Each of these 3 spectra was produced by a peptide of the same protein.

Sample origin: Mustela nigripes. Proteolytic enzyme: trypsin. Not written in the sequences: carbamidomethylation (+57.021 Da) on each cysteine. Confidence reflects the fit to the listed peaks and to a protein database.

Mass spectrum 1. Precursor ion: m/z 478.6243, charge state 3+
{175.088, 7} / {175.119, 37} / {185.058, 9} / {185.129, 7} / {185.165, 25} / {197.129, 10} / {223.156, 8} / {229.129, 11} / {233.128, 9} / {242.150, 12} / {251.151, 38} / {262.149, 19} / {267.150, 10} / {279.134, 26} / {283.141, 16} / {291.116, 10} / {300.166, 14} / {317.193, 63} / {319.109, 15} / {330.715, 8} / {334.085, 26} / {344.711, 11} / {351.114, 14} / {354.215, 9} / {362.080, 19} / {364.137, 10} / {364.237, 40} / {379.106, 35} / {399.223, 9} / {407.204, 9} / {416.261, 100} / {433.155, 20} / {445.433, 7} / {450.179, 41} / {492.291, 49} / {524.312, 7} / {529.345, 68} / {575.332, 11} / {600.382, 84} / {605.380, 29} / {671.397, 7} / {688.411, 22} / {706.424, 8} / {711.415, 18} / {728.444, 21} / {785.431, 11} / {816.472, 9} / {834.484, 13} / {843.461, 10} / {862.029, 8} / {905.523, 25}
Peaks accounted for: 175.12 is y_1 +R | 317.19 is y_3 +AA | 416.26 is y_4 +V | 529.35 is y_5 +L | 600.38 is y_6 +A | 728.44 is y_7 +Q | 251.15 is b_2 +LH | 364.24 is b_3 +L | 492.29 is b_4 +Q | 605.38 is b_5 +I | 706.42 is b_6 +T | 834.48 is b_7 +Q | 905.52 is b_8 +A | 229.13 is y_2-NH3 | 300.17 is y_3-NH3 | 711.42 is y_7-NH3 | 688.41 is b_6-H2O | 344.71 is b_6-H2O++ | 816.47 is b_7-H2O | 223.16 is a_2 | 185.13 is int. AL | 242.15 is int. LQ
Proposed sequence: LHLQITQALVAAR
Estimated confidence: very strong, 99%

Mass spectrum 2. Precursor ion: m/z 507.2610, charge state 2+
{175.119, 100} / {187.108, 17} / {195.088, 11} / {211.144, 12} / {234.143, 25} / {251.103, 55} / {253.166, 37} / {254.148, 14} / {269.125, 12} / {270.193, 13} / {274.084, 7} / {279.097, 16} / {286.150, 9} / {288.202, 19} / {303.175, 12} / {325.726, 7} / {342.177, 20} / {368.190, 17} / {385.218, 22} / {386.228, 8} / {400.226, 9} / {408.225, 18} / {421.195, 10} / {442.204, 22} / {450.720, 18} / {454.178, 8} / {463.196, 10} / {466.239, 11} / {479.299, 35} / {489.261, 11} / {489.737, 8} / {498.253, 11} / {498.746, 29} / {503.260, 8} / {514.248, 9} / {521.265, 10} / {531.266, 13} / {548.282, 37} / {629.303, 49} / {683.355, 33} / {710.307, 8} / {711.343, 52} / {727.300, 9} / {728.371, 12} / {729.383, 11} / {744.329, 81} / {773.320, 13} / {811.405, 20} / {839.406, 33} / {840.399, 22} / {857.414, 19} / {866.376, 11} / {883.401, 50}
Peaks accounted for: 175.12 is y_1 +R | 303.18 is y_2 +Q | 466.24 is y_3 +Y | 629.30 is y_4 +Y | 744.33 is y_5 +D | 450.72 is y_6++ +R | 270.19 is b_2 +LR | 385.22 is b_3 +D | 548.28 is b_4 +Y | 711.34 is b_5 +Y | 839.41 is b_6 +Q | 286.15 is y_2-NH3 | 727.30 is y_5-NH3 | 883.40 is y_6-NH3 | 442.20 is y_6-NH3++ | 253.17 is b_2-NH3 | 368.19 is b_3-NH3 | 811.41 is a_6 | 498.25 is precursor-H2O++ | 498.75 is precursor-NH3++ | 251.10 is int. DY-CO | 279.10 is int. DY
Proposed sequence: LRDYYQR
Estimated confidence: very strong, 99%

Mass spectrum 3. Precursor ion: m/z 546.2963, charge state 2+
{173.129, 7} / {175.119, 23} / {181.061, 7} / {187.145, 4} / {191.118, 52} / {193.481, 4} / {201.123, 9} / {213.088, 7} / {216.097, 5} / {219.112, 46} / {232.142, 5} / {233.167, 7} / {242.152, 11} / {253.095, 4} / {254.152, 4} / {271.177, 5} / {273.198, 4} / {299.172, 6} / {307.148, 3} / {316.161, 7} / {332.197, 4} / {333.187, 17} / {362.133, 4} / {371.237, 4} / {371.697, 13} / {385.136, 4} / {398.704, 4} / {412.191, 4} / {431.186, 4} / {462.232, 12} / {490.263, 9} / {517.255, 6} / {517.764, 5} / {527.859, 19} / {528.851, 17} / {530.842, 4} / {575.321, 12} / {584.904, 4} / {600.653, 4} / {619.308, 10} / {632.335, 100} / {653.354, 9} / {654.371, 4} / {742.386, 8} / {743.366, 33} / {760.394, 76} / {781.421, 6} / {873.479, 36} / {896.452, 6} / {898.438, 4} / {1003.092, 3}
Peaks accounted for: 175.12 is y_1 +R | 232.14 is y_2 +G | 333.19 is y_3 +T | 462.23 is y_4 +E | 575.32 is y_5 +L | 632.34 is y_6 +G | 760.39 is y_7 +Q | 873.48 is y_8 +I | 219.11 is b_2 +AF | 332.20 is b_3 +I | 316.16 is y_3-NH3 | 743.37 is y_7-NH3 | 371.70 is y_7-H2O++ | 742.39 is b_7-NH3 | 191.12 is a_2 | 242.15 is int. IQ | 299.17 is int. IQG
Proposed sequence: AFIQGLETGR
Estimated confidence: very strong, 99%

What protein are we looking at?
Glypican-2 isoform X1 (GPC2, A0A8U0TFR8, Mustela putorius).

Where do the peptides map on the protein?
LRDYYQR (148-154), LHLQITQALVAAR (213-225), AFIQGLETGR (226-235).

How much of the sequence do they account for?
30 of 611 residues, which is 5%.